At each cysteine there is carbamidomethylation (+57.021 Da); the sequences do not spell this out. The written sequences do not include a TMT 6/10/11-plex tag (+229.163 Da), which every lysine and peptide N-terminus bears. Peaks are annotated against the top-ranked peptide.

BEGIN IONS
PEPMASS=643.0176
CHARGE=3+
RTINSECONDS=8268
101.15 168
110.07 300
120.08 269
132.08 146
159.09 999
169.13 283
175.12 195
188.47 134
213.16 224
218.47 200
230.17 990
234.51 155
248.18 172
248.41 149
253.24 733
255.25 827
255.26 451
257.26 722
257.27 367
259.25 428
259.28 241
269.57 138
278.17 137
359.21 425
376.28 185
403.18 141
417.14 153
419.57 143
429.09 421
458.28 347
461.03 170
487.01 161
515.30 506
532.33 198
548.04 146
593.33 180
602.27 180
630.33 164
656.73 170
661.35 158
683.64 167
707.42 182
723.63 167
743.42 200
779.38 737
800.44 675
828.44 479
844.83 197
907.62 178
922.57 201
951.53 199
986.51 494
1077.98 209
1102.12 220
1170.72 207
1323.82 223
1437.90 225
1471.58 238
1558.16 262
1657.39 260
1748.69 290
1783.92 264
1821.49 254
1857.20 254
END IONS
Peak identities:
- 159.09: W immonium
- 230.17: cleaved tag
- 800.44: y8+
- 515.30: b3+
- 986.51: y9+
- 828.44: b6+
- 359.21: b1+
- 458.28: b2+
- 743.42: y7+
- 175.12: y1+
- 630.33: y6+
Likeliest peptide: EVGQQGLWGLVNNAGR (prob. 99%)
Chemical formula: C81[13C]4H136N25[15N]O25 | Precursor mass error: +1.8 ppm | Matched intensity: 29% | Cleavages seen: 9 of 15 | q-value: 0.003 | Measured neutral mass: 1926.031 Da

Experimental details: In terms of species, the sample is from Cyprinodon variegatus. Experimental condition: run type: fraction series; material: liver; sex: male; TMT mix: 5 ethinyl estradiol 100 ng/L pools and 5 solvent control (DMSO) pools; time: 7 days exposure. The sample was digested using trypsin. The peptides were measured on LTQ Orbitrap Elite.